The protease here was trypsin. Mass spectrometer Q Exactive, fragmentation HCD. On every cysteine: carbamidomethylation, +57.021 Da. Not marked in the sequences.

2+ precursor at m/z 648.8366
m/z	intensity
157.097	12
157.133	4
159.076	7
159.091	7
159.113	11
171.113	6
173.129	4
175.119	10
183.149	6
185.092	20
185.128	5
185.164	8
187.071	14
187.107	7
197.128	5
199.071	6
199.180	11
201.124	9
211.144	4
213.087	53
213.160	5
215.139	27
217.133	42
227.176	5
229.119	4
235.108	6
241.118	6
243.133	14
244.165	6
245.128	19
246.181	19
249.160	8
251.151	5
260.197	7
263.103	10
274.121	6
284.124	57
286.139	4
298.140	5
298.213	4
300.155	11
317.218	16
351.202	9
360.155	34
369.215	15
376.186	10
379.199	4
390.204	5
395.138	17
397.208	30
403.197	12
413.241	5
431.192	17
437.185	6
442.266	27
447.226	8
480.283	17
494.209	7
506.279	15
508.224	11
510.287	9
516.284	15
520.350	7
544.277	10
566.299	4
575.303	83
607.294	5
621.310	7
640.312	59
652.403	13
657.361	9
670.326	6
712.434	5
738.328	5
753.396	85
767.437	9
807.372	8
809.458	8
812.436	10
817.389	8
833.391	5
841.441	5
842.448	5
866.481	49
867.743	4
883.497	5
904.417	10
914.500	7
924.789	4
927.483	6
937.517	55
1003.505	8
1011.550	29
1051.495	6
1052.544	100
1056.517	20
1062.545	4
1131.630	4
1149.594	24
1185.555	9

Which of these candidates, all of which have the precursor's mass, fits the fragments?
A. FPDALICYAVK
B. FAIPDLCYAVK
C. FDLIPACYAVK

A fits best. A count of matched b and y ions gives 17 for A, 11 for B and 11 for C.

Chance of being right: 99%
Fragment ions:
- int. AL-CO, 157.133
- int. DA-CO, 159.076
- int. AV, 171.113
- int. PD-CO, 185.092
- int. AL, 185.128
- int. DA, 187.071
- int. LI-CO, 199.180
- int. PD, 213.087
- a2, 217.133
- int. LI, 227.176
- int. YA, 235.108
- b2, 245.128
- y2, 246.181
- int. IC, 274.121
- int. PDA, 284.124
- int. ALI, 298.213
- int. DAL, 300.155
- y3, 317.218
- b3, 360.155
- int. CYA, 395.138
- int. PDAL, 397.208
- a4, 403.197
- int. DALI, 413.241
- b4, 431.192
- int. ICY, 437.185
- y4, 480.283
- int. CYAV, 494.209
- int. ICYA, 508.224
- a5, 516.284
- b5, 544.277
- y10-H2O^2, 566.299
- y10^2, 575.303
- y5, 640.312
- b6, 657.361
- int. PDALIC, 670.326
- y6, 753.396
- b7, 817.389
- y7, 866.481
- y8, 937.517
- b9, 1051.495
- y9, 1052.544
- y10, 1149.594